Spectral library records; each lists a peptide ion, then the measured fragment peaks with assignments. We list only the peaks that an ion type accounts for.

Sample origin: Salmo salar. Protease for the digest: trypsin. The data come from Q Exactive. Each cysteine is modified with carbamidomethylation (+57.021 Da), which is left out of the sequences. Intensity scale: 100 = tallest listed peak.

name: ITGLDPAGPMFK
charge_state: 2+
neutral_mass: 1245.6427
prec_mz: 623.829
mz: [187.144,272.159,294.182,454.208,522.274,579.294,601.278,650.326,707.378,730.369,747.384,862.402,953.488,1032.502,1082.518]
rel: [33,15,15,5,19,31,9,7,17,5,100,13,7,13,27]
ion: ["a2+","b3+","y2+","int. PAGPM","y4+","y5+","int. PAGPMF","y6+","b8-H2O+","y7-NH3+","y7+","y8+","b10+","y10+","b11-H2O+"]
Confidence in the match: 99%